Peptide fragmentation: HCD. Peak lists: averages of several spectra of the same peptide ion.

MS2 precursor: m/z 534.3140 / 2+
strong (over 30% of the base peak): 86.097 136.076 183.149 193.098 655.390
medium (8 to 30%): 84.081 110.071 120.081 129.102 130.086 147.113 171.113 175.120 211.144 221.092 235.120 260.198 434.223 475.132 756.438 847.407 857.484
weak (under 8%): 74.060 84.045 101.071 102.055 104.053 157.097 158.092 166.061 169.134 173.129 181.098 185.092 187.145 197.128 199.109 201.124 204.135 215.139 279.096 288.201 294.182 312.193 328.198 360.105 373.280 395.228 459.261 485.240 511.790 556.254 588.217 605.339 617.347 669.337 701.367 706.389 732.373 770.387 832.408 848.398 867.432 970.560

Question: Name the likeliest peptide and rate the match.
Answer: {"PLTTPVGGGIR": "confident"}

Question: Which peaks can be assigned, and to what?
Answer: 74.06 -> imm T; 86.10 -> imm L/I; 158.09 -> y1-NH3; 175.12 -> y1; 183.15 -> a2; 211.14 -> b2; 288.20 -> y2; 294.18 -> b3-H2O; 312.19 -> b3; 328.20 -> y7^2+; 395.23 -> b4-H2O; 459.26 -> y5; 655.39 -> y7; 756.44 -> y8; 857.48 -> y9; 970.56 -> y10

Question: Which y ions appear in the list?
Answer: y1, y2, y5, y7, y8, y9 and y10.